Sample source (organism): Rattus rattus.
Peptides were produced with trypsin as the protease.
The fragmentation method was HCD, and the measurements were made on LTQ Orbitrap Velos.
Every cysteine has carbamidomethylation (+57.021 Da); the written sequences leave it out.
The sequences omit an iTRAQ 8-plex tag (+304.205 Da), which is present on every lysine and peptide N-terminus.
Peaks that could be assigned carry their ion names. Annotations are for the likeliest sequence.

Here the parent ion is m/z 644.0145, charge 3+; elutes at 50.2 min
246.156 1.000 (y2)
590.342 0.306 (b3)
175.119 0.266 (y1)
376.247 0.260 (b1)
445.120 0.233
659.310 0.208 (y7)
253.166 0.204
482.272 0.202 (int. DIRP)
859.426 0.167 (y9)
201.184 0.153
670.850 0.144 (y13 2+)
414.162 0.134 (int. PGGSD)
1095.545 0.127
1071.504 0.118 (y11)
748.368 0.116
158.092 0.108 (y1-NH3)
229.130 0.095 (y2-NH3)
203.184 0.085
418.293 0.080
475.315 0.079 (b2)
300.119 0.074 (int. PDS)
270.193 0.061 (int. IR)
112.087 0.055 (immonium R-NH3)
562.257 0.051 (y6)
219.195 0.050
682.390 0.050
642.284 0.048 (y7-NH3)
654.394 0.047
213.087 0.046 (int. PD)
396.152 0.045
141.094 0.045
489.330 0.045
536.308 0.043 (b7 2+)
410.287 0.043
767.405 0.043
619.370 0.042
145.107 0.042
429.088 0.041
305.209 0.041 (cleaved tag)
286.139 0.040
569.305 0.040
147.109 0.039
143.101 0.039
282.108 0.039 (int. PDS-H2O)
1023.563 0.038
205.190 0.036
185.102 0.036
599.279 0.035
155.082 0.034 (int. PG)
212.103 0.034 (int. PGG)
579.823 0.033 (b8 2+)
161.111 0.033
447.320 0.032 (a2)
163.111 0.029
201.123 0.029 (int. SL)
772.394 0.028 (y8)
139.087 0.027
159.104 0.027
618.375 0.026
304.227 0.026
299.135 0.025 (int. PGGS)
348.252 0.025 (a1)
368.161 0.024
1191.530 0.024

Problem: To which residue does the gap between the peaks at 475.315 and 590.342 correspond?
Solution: Between the peaks lies a gap of 115.027, matching aspartate (D), for which the residue mass is 115.027.

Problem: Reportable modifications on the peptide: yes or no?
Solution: No modification to report.

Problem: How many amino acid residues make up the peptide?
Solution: 16 amino acid residues.

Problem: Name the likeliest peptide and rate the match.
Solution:
#1 AVDIRPDSLPGGSDAR | 0.99

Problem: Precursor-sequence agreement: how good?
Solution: Computed m/z 644.0147, giving -0.3 ppm error.